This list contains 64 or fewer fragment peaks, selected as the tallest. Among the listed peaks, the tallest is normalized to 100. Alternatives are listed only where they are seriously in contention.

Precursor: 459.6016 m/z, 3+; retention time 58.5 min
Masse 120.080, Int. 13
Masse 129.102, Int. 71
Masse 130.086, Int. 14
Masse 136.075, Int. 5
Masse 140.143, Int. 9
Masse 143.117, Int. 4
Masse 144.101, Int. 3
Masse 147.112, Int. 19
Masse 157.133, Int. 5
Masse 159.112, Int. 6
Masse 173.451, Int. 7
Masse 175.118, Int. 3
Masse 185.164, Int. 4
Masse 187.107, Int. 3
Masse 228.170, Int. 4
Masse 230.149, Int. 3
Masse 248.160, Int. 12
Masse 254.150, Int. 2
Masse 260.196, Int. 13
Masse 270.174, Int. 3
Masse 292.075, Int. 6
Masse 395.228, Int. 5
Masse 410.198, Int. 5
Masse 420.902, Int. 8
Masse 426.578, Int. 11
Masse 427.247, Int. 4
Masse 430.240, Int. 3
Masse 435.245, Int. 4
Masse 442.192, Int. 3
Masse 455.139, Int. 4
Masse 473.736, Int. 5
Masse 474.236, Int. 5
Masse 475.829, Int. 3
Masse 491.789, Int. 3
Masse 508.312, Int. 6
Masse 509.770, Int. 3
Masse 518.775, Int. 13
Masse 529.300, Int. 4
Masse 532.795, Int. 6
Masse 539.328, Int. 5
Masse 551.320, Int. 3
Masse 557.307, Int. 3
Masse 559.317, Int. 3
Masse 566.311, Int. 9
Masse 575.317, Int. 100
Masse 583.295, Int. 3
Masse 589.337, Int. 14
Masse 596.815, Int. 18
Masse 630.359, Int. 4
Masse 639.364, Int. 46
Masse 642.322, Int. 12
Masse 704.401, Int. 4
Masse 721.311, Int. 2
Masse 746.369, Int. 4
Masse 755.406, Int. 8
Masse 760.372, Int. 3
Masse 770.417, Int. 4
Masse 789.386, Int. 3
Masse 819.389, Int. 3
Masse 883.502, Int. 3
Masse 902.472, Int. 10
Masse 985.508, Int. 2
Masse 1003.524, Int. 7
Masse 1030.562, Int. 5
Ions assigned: 147.112 y1 +K, 248.160 y2 +T, 395.228 y3 +F, 508.312 y4 +I, 518.775 y8(2+), 575.317 y9(2+) +I, 639.364 y10(2+) +K, 426.578 y10(3+), 228.170 b2 +VK, 435.245 b7(2+), 491.789 b8(2+) +I, 129.102 y1-H2O, 130.086 y1-NH3, 230.149 y2-H2O, 509.770 y8-H2O(2+), 566.311 y9-H2O(2+), 630.359 y10-H2O(2+), 120.080 immonium F
Top candidate: VKIQREDIFTK (prob. 0.99)
Monoisotopic mass: 1375.7823 Da | Matched intensity: 59% | Backbone bonds with an ion: 7 of 10 | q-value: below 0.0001

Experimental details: Experimental condition: material: cell lysate; treatment: vehicle (DMSO); time: 4 h. The peptides result from digestion with trypsin. Acquired on Orbitrap Fusion.